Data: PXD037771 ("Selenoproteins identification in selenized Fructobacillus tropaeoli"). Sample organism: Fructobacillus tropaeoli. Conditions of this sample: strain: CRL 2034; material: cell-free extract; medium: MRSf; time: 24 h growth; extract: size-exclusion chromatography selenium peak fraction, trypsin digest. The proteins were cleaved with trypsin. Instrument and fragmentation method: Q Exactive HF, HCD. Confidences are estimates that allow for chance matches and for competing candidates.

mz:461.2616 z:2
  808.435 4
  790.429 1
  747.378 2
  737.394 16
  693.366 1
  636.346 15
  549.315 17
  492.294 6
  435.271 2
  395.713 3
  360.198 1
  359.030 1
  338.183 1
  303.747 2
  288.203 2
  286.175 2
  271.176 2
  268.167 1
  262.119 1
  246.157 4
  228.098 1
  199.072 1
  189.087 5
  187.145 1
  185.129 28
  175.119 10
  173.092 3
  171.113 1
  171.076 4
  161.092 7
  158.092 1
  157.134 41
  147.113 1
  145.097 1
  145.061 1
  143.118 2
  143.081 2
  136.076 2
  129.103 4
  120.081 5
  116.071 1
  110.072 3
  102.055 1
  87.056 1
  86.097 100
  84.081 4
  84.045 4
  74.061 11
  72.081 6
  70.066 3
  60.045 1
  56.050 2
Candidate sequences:
* LATSGGFLR [0.99]
Theoretical neutral mass: 920.5080 Da
Precursor error: +0.7 ppm
Explained intensity: 84%
Protein match: Cyclic di-AMP receptor DarA/PstA (DarA) (FTRO_0070850, A0A3F3H0U8)
Location: 30-38
Protein's organism: Fructobacillus tropaeoli
Order not shown by the fragments: none
Matched peaks:
60.045,imm S
74.061,imm T
86.097,imm L/I
120.081,imm F
145.061,int SG
145.097,int AT-CO
157.134,a2
158.092,y1-NH3
161.092,int TS-CO
171.076,int TS-H2O
173.092,int AT
175.119,y1
185.129,b2
189.087,int TS
262.119,int GGF
268.167,b3-H2O
271.176,y2-NH3
286.175,b3
288.203,y2
360.198,y7-H2O^2
395.713,y8-H2O^2
435.271,y3
492.294,y4
549.315,y5
636.346,y6
737.394,y7
808.435,y8